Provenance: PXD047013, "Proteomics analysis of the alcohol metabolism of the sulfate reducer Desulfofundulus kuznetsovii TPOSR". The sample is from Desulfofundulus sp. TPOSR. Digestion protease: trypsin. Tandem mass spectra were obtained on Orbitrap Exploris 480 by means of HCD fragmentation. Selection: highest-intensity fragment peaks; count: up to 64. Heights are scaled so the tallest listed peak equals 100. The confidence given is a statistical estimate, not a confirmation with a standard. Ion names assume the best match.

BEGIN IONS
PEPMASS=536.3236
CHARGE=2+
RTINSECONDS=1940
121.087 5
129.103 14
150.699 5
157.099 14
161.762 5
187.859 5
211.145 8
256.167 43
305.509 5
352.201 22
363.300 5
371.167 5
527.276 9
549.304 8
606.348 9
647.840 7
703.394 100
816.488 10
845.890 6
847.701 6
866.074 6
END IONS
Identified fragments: 129.103 (a2); 157.099 (b2); 211.145 (int LP); 256.167 (b3); 352.201 (y7++); 606.348 (y6); 703.394 (y7); 816.488 (y8)
Top candidate: GVVLPGVGAFR, 99%
Chemical formula: C50H82N14O12
Mass error: +8.4 ppm
Bonds covered: 4 of 10
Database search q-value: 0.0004
Measured neutral mass: 1070.633 Da